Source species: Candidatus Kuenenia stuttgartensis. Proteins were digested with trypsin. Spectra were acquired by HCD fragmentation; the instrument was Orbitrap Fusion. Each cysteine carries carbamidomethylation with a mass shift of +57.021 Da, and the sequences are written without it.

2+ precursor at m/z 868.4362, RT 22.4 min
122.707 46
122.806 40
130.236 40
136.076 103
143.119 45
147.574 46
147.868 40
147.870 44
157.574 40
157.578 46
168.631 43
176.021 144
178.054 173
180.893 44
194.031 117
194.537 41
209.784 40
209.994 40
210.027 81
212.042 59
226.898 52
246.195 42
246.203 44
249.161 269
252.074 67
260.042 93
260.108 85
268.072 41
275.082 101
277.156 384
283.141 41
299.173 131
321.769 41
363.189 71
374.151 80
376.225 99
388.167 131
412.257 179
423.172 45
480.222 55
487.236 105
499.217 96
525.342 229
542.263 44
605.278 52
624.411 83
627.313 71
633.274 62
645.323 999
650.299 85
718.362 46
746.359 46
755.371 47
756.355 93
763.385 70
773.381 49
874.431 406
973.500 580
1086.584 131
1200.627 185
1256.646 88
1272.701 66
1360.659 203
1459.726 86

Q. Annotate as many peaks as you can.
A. 136.076 (imm. Y); 249.161 (a2); 260.108 (internal VC); 275.082 (internal CN); 277.156 (b2); 283.141 (internal QPG); 363.189 (y3); 374.151 (internal VCN); 376.225 (b3); 388.167 (internal CNI); 423.172 (internal YVC); 487.236 (internal VCNI); 499.217 (internal PGQTD); 627.313 (y6-H2O); 633.274 (b5-NH3); 645.323 (y6); 650.299 (b5); 746.359 (b6-NH3); 755.371 (y7-H2O); 756.355 (y7-NH3); 763.385 (b6); 773.381 (y7); 874.431 (y8); 973.500 (y9); 1086.584 (y10); 1200.627 (y11); 1360.659 (y12); 1459.726 (y13)

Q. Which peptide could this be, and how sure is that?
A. IYVCNIVTQPGQTDK [99%]

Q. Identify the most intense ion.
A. The annotation at m/z 645.323 is y6, which stands for the last 6 residues (PGQTDK), charge 1+.

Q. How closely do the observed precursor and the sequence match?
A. The error is -1.9 ppm relative to the theoretical m/z of 868.4378.